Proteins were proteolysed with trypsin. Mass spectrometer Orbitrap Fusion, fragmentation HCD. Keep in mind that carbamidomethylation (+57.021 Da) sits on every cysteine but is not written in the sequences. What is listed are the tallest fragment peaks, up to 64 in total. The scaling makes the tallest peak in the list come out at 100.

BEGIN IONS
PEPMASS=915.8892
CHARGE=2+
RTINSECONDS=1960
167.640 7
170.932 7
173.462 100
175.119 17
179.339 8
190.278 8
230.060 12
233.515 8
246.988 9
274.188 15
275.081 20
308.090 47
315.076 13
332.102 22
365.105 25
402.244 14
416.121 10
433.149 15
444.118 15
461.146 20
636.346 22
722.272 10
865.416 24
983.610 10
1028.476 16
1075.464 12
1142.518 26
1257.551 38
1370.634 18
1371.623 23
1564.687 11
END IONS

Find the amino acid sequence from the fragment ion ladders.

Charge 2+ and m/z 915.8892 put the neutral mass of the precursor at 1829.764 Da.

y series, reading in from the C-terminus, initial value water plus a proton (19.018):
y1 175.119: +156.101 = R
y2 274.188: +99.069 = V
y3 402.244: +128.056 = Q
y5 636.346: +234.102 = a gap that could be A + Y, or F + S, or H + P
y7 865.416: +229.070 = a gap that could be D + N
y8 1028.476: +163.060 = Y
y9 1142.518: +114.042 = N
y10 1257.551: +115.033 = D
y11 1370.634: +113.083 = L/I
Gap from the last y ion to MH+: 460.14 = a stretch of undetermined residues

b ladder (N-terminus first), start = proton (1.007):
b2 275.081: +274.074 = a gap that could be C(+57.02) + N
b3 332.102: +57.021 = G
b4 461.146: +129.044 = E

Partial sequence: {274.074}GELDNY{229.070}{234.102}QVR. I and L are not distinguished.

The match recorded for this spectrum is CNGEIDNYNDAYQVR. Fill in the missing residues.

Gap 274.074 -> C[+57.0215]N (274.074)
Gap 229.070 -> ND (229.070)
Gap 234.102 -> AY (234.100)
Whole peptide: calculated 1829.764 Da, measured 1829.764.

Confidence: almost certain
Assignments: y1 = 175.12; y2 = 274.19; b2 = 275.08; b3-NH3 = 315.08; b3 = 332.10; y3 = 402.24; a4 = 433.15; b4-NH3 = 444.12; b4 = 461.15; y5 = 636.35; y7 = 865.42; y8 = 1028.48; y9 = 1142.52; y10 = 1257.55; y11 = 1370.63